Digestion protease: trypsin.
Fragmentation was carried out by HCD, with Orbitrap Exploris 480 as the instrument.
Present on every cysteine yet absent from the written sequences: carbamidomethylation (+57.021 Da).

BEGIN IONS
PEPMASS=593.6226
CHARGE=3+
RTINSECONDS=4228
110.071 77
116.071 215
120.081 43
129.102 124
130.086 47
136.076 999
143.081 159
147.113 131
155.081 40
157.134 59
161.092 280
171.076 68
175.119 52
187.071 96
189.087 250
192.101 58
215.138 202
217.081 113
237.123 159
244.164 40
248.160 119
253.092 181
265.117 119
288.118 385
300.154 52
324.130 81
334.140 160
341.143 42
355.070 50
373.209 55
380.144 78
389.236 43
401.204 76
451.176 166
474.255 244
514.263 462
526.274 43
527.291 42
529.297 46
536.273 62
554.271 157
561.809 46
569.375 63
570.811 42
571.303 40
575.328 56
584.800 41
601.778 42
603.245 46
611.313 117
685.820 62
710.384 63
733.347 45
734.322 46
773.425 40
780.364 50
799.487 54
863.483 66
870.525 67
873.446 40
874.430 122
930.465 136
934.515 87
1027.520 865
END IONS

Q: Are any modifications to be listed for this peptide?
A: No, nothing to report.

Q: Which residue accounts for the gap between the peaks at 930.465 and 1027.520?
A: Subtraction gives 97.055, which matches the residue mass of proline (P) (97.053).

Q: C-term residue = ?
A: K (lysine).

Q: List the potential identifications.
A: STYTDALPGYVHPETK
Estimated probability: 0.99
Other possibilities: none in contention

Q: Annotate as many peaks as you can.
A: 110.071 immonium H, 116.071 y2-NH3²⁺, 129.102 y1-H2O, 130.086 y1-NH3, 136.076 immonium Y, 147.113 y1, 155.081 internal PG, 161.092 a2, 171.076 b2-H2O, 187.071 internal DA, 189.087 b2, 217.081 internal TD, 237.123 internal TY-CO, 248.160 y2, 265.117 internal TY, 288.118 internal TDA, 300.154 internal DAL, 334.140 b3-H2O, 380.144 internal YTD, 401.204 internal TDAL, 474.255 y4, 514.263 y9²⁺, 554.271 internal PGYVH, 570.811 y10²⁺, 611.313 y5, 710.384 y6, 873.446 y7, 930.465 y8, 1027.520 y9
Another precursor seems to contribute: DHAFM(ox)PIAIR [z=2] - 175.119 y1, 253.092 b2, 324.130 b3, 569.375 y5, 863.483 y7, 934.515 y8